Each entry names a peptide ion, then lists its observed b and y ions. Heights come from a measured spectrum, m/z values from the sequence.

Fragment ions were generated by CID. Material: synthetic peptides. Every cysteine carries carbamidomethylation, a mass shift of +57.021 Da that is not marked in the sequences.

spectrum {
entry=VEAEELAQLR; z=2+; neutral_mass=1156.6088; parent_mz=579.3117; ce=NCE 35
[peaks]
175.12 0.060 = y1
229.12 0.340 = b2
288.20 0.240 = y2
300.16 0.110 = b3
416.26 0.420 = y3
429.20 0.130 = b4
465.26 0.110 = y8^2
487.30 0.660 = y4
529.78 0.080 = y9^2
558.24 0.140 = b5
600.38 0.370 = y5
671.32 0.310 = b6
729.43 0.400 = y6
742.36 0.240 = b7
858.47 0.290 = y7
870.42 0.200 = b8
929.51 1.000 = y8
983.50 0.180 = b9
1058.55 0.030 = y9
}

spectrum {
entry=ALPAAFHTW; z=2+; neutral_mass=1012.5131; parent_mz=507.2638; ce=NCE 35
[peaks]
185.13 0.020 = b2
205.10 0.020 = y1
415.20 1.000 = y7^2
424.26 0.020 = b5
590.27 0.020 = y4
809.43 0.020 = b8
829.40 0.090 = y7
}

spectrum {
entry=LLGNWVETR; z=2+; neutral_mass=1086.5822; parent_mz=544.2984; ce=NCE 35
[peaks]
175.12 0.079 = y1
227.18 0.342 = b2
276.17 0.132 = y2
284.20 0.171 = b3
345.68 0.066 = y5^2
398.24 0.118 = b4
402.70 0.026 = y6^2
405.21 0.250 = y3
431.21 0.224 = y7^2
487.76 0.368 = y8^2
504.28 0.408 = y4
584.32 0.105 = b5
683.39 0.079 = b6
690.36 0.224 = y5
804.40 0.079 = y6
812.43 0.066 = b7
861.42 1.000 = y7
913.48 0.039 = b8
974.51 0.053 = y8
}

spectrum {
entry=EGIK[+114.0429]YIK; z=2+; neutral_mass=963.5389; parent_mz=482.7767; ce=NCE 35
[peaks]
147.11 0.330 = y1
187.07 0.100 = b2
260.20 0.310 = y2
271.65 0.010 = b4^2
300.16 0.040 = b3
333.20 0.070 = y4^2
389.74 0.130 = y5^2
409.72 0.010 = b6^2
418.26 0.200 = y6^2
423.26 1.000 = y3
542.29 0.070 = b4
665.40 0.430 = y4
705.36 0.060 = b5
778.48 0.030 = y5
818.44 0.280 = b6
}

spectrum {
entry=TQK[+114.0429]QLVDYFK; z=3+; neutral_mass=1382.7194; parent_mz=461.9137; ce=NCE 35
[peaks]
147.11 0.020 = y1
230.11 0.150 = b2
236.63 0.020 = b3^2
286.64 0.030 = y4^2
294.18 0.040 = y2
300.66 0.170 = b4^2
336.17 0.140 = y5^2
357.20 0.320 = b5^2
392.72 0.460 = y6^2
406.73 0.550 = b6^2
457.24 0.010 = y3
472.25 0.050 = b3
545.78 0.020 = b8^2
572.27 1.000 = y4
577.81 0.330 = y8^2
600.31 0.110 = b4
619.31 0.020 = b9^2
641.84 0.020 = y9^2
671.34 0.590 = y5
713.39 0.130 = b5
784.42 0.210 = y6
}

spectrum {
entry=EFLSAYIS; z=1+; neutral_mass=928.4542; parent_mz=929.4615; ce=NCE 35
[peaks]
390.20 0.030 = b3
548.27 0.090 = b5
653.35 0.040 = y6
711.33 0.540 = b6
824.42 1.000 = b7
}